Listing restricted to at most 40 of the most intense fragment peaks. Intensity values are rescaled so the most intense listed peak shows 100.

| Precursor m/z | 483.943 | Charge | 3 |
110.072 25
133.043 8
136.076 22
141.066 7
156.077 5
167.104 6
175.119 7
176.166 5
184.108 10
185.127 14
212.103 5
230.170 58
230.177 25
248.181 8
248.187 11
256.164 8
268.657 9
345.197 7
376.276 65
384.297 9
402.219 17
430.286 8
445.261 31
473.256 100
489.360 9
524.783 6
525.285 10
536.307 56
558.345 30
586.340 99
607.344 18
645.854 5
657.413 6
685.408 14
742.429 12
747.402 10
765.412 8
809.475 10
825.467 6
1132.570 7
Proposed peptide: [+229.1629]-DGALVGTAC[+57.0215]K[+229.1629], 99%
Modified residues: a TMT 6/10/11-plex tag on the N-terminus, carbamidomethylation on C9 and a TMT 6/10/11-plex tag on K10 | Molecular formula: C56[13C]8H110N14[15N]2O19S | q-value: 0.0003 | Protein match: Coronin-7 (CORO7, P57737) | Position in protein: 179-188 | Taxon: Homo sapiens | Neutral mass: 1448.807 Da | Order taken from the database: none
Assigned peaks:
y1 376.276
y2 536.307
y2(2+) 268.657
y3 607.344
y5 765.412
b1 345.197
b2 402.219
b3 473.256
b4 586.340
b5 685.408
b6 742.429
y5-H2O 747.402
b7-H2O 825.467
a3 445.261
a4 558.345
a5 657.413
int(AL) 185.127
immonium C(cam) 133.043
cleaved tag 230.170

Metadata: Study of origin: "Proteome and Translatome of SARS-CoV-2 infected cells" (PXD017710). The biological material was derived from Homo sapiens. The sample: run type: fraction series; material: cells; fraction: 4. enzyme=trypsin. Tandem mass spectra were obtained on Q Exactive HF by means of HCD fragmentation.